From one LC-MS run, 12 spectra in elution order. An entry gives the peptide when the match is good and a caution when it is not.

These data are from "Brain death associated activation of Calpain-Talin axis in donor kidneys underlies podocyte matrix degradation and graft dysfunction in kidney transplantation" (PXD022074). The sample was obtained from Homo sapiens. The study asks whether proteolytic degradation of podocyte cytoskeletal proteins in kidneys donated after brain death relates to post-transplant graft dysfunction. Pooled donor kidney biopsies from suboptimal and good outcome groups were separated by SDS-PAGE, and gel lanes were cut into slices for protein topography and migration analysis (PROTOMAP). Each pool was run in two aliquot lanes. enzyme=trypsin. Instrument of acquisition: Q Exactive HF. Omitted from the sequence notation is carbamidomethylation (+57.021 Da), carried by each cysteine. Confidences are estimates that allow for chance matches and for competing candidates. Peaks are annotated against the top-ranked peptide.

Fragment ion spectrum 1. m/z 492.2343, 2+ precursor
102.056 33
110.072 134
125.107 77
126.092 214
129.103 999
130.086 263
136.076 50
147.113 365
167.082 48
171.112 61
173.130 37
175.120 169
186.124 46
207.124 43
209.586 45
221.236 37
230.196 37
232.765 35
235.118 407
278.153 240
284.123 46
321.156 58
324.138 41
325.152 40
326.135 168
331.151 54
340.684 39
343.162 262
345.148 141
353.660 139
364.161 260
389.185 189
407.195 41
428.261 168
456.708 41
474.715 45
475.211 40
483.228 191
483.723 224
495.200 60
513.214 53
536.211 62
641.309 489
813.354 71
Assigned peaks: 147.113 is y1, 278.153 is y2, 407.195 is y3, 641.309 is y5, 321.156 is y5^2, 813.354 is y7, 171.112 is b1, 343.162 is b3, 353.660 is b6^2, 129.103 is y1-H2O, 130.086 is y1-NH3, 389.185 is y3-H2O, 325.152 is b3-H2O, 326.135 is b3-NH3, 345.148 is b6-NH3^2, 483.228 is precursor-H2O^2, 483.723 is precursor-NH3^2, 207.124 is int PH-CO, 235.118 is int PH, 364.161 is int PHE, 495.200 is int PHEM, 102.056 is Imm-E, 110.072 is Imm-H
Putative peptide: (+42.01)-KGDPHEMK
Assignment confidence: 0.90
Not ruled out: none
Mods: acetylation on the N-terminus
Precursor error: -0.2 ppm

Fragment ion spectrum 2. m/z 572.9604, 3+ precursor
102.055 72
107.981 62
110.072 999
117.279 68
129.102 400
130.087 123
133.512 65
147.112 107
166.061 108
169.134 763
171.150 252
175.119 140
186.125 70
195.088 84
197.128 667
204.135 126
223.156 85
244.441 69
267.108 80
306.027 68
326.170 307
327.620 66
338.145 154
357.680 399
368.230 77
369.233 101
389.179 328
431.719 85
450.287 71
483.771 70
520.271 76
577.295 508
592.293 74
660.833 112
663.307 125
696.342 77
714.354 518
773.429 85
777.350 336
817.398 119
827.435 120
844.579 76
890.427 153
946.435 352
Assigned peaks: 147.112 is y1, 204.135 is y2, 520.271 is y6, 577.295 is y7, 714.354 is y8, 357.680 is y8^2, 827.435 is y9, 660.833 is y13^2, 197.128 is b2, 326.170 is b3, 663.307 is b6, 777.350 is b7, 389.179 is b7^2, 890.427 is b8, 129.102 is y1-H2O, 130.087 is y1-NH3, 169.134 is a2, 195.088 is int HG, 267.108 is int HE, 338.145 is int EAH, 102.055 is Imm-E, 110.072 is Imm-H
Putative peptide: (+26.02)-VAEAHENIIHGSGATGK
Assignment confidence: 0.90
Not ruled out: none
Mods: an acetaldehyde adduct on the N-terminus
Precursor error: +0.2 ppm

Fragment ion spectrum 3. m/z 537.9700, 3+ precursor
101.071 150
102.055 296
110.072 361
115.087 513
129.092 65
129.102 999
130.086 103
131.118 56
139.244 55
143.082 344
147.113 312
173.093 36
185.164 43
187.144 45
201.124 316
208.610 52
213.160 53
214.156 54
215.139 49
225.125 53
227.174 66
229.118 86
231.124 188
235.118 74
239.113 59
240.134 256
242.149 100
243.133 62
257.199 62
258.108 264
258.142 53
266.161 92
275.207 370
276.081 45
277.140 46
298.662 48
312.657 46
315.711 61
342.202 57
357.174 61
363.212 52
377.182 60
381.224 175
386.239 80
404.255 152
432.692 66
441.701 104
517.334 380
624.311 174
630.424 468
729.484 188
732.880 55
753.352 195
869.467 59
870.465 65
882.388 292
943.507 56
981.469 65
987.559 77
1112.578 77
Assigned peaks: 147.113 is y1, 187.144 is y3^2, 630.424 is y5, 315.711 is y5^2, 729.484 is y6, 882.388 is b8, 981.469 is b9, 732.880 is b13^2, 129.102 is y1-H2O, 130.086 is y1-NH3, 101.071 is Imm-Q, 102.055 is Imm-E
Putative peptide: LYQADGYAVKELLK selected as M+1
Assignment confidence: 0.30
Not ruled out: another sequence or form - 0.70

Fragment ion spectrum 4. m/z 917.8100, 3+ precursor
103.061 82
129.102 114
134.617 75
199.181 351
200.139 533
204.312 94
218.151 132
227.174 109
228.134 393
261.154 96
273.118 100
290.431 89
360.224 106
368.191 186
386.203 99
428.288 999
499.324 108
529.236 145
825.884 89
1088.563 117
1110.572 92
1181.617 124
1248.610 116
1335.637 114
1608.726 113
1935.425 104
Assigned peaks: 261.154 is y2, 360.224 is y3, 1110.572 is y11, 1181.617 is y12, 228.134 is b2, 386.203 is b4, 129.102 is y1-H2O, 368.191 is b4-H2O, 200.139 is a2
Putative peptide: NLGTVGAVALDCKGNVAYATSTGGIVNK selected as M+1
Assignment confidence: 0.50
Not ruled out: NLGTVGAVALDCKGN(+0.98)VAYATSTGGIVNK - 0.05; another sequence or form - 0.45

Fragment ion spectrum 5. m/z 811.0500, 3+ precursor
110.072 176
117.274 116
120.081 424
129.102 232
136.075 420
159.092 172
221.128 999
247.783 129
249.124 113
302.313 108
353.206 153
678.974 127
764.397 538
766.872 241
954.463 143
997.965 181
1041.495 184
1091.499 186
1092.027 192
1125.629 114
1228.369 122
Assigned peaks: 764.397 is y6, 1091.499 is y9, 766.872 is y13^2, 954.463 is y16^2, 1041.495 is y18^2, 1092.027 is y19^2, 249.124 is b2, 221.128 is a2, 120.081 is Imm-F, 136.075 is Imm-Y
Putative peptide: TFTSSFLN(+0.98)SRPTPDDPYEVTR
Assignment confidence: 0.85
Not ruled out: another sequence or form - 0.15
Mods: deamidation on N8
Precursor error: -2.4 ppm

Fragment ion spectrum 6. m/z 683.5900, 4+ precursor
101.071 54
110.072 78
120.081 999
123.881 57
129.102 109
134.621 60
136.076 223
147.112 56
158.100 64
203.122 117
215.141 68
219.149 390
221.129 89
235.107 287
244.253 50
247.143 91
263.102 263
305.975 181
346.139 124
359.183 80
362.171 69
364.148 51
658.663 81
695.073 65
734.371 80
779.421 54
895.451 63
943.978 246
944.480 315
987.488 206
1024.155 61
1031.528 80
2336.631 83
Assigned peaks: 1031.528 is y8, 895.451 is y14^2, 943.978 is y15^2, 987.488 is y16^2, 658.663 is y16^3, 247.143 is b2, 362.171 is b3, 359.183 is y2-H2O, 219.149 is a2, 235.107 is int FS, 263.102 is int FD, 346.139 is int DFT-H2O, 364.148 is int DFT, 101.071 is Imm-Q, 120.081 is Imm-F, 944.480 is y15^2 M+1
Putative peptide: VFDFTFSPEEMKQLNALNKNW(+15.99)R selected as M+1
Assignment confidence: 0.60
Not ruled out: VFDFTFSPEEM(+15.99)KQLNALNKNWR selected as M+1 - 0.25

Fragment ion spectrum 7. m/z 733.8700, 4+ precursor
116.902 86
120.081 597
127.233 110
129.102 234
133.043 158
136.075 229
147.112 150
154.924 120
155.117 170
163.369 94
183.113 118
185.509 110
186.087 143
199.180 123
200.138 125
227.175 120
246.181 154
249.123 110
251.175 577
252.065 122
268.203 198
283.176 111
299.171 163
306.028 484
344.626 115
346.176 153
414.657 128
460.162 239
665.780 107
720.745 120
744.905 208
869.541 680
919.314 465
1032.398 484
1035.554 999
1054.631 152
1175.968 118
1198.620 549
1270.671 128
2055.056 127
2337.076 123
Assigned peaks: 147.112 is y1, 246.181 is y2, 869.541 is y8, 1054.631 is y10, 744.905 is y14^2, 344.626 is b5^2, 919.314 is b7, 460.162 is b7^2, 1032.398 is b8, 665.780 is b11^2, 129.102 is y1-H2O, 133.043 is a1, 283.176 is int PGK, 299.171 is int LAN, 120.081 is Imm-F
Putative peptide: CHDFQCALLANLFASEGQPGKVIEVK selected as M+1
Assignment confidence: 0.90
Not ruled out: none
Mods: only the fixed ones

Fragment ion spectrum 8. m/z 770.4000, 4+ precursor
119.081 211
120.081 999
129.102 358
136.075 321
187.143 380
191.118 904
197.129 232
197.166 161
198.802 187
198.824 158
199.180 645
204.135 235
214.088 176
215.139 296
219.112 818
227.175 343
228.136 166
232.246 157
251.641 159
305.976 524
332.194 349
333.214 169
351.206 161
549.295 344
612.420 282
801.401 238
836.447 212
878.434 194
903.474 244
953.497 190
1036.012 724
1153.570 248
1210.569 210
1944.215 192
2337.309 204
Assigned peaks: 204.135 is y2, 351.206 is y3, 549.295 is y5, 1036.012 is y18^2, 1210.569 is y21^2, 219.112 is b2, 332.194 is b3, 129.102 is y1-H2O, 191.118 is a2, 187.143 is int IT-CO, 197.129 is int IT-H2O, 199.180 is int II-CO, 215.139 is int IT, 227.175 is int II, 120.081 is Imm-F, 136.075 is Imm-Y
Putative peptide: AFIITLN(+0.98)SFGTELSKEDRETLYPTFGK
Assignment confidence: 0.65
Not ruled out: AFIITLNSFGTELSKEDRETLYPTFGK selected as M+1 - 0.25

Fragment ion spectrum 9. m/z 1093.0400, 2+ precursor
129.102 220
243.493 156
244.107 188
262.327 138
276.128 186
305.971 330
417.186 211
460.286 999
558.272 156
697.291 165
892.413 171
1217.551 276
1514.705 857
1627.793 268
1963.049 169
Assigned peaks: 460.286 is y4, 1217.551 is y10, 1514.705 is y13, 1627.793 is y14, 558.272 is b5, 244.107 is int GW
Putative peptide: SNGWILPTVYQGMYN(+0.98)AITR
Assignment confidence: 0.60
Not ruled out: another sequence or form - 0.40

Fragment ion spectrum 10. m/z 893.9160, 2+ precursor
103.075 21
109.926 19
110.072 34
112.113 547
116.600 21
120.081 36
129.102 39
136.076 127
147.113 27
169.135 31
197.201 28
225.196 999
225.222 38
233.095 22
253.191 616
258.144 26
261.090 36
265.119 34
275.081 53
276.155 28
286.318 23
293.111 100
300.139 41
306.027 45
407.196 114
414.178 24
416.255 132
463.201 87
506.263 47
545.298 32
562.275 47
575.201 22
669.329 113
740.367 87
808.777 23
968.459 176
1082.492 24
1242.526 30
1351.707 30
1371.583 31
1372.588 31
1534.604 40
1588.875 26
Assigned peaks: 147.113 is y1, 276.155 is y2, 407.196 is y3, 506.263 is y4, 669.329 is y5, 740.367 is y6, 968.459 is y8, 1082.492 is y9, 1242.526 is y10, 1371.583 is y11, 253.191 is b2, 416.255 is b3, 545.298 is b4, 129.102 is y1-H2O, 258.144 is y2-H2O, 112.113 is a1, 225.196 is a2, 233.095 is int ME-CO, 261.090 is int ME, 265.119 is int YE-CO, 275.081 is int CN, 293.111 is int YE, 300.139 is int PMA, 414.178 is int NPMA, 463.201 is int PMAY, 136.076 is Imm-Y, 1372.588 is y11 M+1
Putative peptide: (+26.02)-LLYECNPMAYVMEK
Assignment confidence: 0.90
Not ruled out: none
Mods: an acetaldehyde adduct on the N-terminus
Precursor error: +1.9 ppm

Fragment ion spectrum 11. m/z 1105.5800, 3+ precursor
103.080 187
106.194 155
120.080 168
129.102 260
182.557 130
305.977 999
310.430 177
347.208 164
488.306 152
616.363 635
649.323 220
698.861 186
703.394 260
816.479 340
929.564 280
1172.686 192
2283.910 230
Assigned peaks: 488.306 is y4, 616.363 is y6, 703.394 is y7, 816.479 is y8, 929.564 is y9, 347.208 is b3, 649.323 is b12^2, 698.861 is b13^2, 129.102 is y1-H2O, 120.080 is Imm-F
Putative peptide: AKFPEHTIMAGNVVTGEMVEELILSGADIIK selected as M+2
Assignment confidence: 0.90
Not ruled out: none
Mods: none

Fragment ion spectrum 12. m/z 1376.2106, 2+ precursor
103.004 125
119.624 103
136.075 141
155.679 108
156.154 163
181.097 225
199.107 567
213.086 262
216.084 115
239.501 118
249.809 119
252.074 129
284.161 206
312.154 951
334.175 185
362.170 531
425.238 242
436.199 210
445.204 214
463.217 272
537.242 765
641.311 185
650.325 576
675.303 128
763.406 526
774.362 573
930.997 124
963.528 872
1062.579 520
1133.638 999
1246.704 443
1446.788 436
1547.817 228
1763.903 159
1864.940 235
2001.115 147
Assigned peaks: 436.199 is y3, 537.242 is y4, 650.325 is y5, 763.406 is y6, 963.528 is y8, 1062.579 is y9, 1133.638 is y10, 1246.704 is y11, 1446.788 is y13, 1547.817 is y14, 1763.903 is y16, 1864.940 is y17, 199.107 is b2, 362.170 is b3, 463.217 is b4, 675.303 is b6, 774.362 is b7, 181.097 is b2-H2O, 445.204 is b4-H2O, 334.175 is a3, 213.086 is int PD, 312.154 is int PDV, 425.238 is int PDVL, 641.311 is int PDVLTD, 136.075 is Imm-Y
Putative peptide: (+42.01)-VGYTPDVLTDTTAELAVSLLLTTCR
Assignment confidence: 0.90
Not ruled out: none
Mods: acetylation on the N-terminus
Precursor error: +0.7 ppm